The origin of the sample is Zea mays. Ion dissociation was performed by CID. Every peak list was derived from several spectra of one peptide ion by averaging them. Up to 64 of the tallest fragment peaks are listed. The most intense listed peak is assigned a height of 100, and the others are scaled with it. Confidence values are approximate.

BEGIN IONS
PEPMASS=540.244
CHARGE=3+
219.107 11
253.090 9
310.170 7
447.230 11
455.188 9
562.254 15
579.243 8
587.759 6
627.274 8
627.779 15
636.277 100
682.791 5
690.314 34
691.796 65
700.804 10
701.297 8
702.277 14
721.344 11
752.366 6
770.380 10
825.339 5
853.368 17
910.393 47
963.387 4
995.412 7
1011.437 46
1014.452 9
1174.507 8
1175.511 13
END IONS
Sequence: AFEPYTGYQDHYK (99%)
Calculated mass: 1617.7100 Da
Residues the ladder does not order: A1-F2, Y12-K13
What each peak is: b2+ at 219.107, internal-DH at 253.090, y2+ at 310.170, y3+ at 447.230, y4+ at 562.254, y9-NH3++ at 579.243, y9++ at 587.759, y10-H2O++ at 627.274, y10-NH3++ at 627.779, y10++ at 636.277, y5+ at 690.314, y11-H2O++ at 691.796, y11++ at 700.804, y11++ 13C at 701.297, y6+ at 853.368, y7+ at 910.393, y8+ at 1011.437, y9+ at 1174.507